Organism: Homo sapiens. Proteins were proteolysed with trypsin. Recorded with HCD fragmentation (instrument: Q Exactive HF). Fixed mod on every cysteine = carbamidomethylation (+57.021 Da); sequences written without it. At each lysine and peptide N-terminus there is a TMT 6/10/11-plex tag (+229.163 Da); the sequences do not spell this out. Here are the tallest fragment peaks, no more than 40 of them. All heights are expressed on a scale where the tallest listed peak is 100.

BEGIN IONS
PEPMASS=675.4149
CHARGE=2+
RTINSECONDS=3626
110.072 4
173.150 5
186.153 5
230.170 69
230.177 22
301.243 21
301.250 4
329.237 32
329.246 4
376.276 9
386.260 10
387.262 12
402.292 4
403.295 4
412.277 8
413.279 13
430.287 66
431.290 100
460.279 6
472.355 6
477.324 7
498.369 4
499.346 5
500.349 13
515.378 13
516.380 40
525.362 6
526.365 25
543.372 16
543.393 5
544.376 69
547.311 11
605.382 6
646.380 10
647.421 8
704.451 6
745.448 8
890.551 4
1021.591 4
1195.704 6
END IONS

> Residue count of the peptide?
8 residues.

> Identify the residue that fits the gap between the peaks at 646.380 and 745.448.
The spacing comes out at 99.068. That corresponds to valine (V), residue mass 99.068.

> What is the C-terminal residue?
K = lysine.

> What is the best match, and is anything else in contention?
VMSVVQTK
Posterior probability: 0.99

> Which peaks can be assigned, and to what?
376.276 = y1 +K | 477.324 = y2 +T | 605.382 = y3 +Q | 704.451 = y4 +V | 890.551 = y6 +SV | 1021.591 = y7 +M | 329.237 = b1 +V | 460.279 = b2 +M | 547.311 = b3 +S | 646.380 = b4 +V | 745.448 = b5 +V | 301.243 = a1 | 230.170 = tag ion

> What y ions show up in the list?
y1, y2, y3, y4, y6 and y7.